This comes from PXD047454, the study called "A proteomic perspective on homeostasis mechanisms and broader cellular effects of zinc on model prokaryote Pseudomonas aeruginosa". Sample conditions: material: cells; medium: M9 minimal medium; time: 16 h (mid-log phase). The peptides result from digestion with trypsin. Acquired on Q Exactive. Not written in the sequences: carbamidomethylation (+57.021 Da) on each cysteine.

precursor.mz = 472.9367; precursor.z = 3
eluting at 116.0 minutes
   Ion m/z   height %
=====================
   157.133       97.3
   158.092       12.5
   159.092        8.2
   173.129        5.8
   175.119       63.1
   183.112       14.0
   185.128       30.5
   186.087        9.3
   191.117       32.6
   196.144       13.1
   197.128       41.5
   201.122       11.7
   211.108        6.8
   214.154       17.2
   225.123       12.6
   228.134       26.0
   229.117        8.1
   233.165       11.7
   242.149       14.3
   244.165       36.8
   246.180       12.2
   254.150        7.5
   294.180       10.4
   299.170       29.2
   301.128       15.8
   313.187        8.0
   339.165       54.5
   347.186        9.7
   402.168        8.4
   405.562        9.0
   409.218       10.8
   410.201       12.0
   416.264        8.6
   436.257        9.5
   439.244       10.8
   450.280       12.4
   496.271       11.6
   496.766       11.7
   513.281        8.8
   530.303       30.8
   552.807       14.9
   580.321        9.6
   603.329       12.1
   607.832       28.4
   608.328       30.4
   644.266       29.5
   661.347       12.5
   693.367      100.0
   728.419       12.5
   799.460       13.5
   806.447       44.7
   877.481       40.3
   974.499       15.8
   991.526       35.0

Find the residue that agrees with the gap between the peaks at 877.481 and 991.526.
Measured gap 114.045 versus residue mass 114.043: a match to asparagine (N).

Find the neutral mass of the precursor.
1415.788 Da, from (m/z − 1.00728) × 3.

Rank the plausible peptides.
ALQLNAINEFKR (confidence 99%)

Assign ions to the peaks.
175.12 is y1, 450.28 is y3, 693.37 is y5, 347.19 is y5^2, 806.45 is y6, 877.48 is y7, 439.24 is y7^2, 991.53 is y8, 496.27 is y8^2, 552.81 is y9^2, 185.13 is b2, 313.19 is b3, 158.09 is y1-17, 974.50 is y8-17, 607.83 is y10-18^2, 608.33 is y10-17^2, 157.13 is a2, 186.09 is internal NA, 214.15 is internal LQ-28, 228.13 is internal LN, 242.15 is internal LQ, 299.17 is internal LNA

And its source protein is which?
Chromosomal replication initiator protein DnaA (dnaA, Q9I7C5), residues 260 to 271.

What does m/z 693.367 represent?
m/z 693.367 is y5: the last 5 residues (NEFKR), charge 1+.

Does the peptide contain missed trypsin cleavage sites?
1 missed: after K11.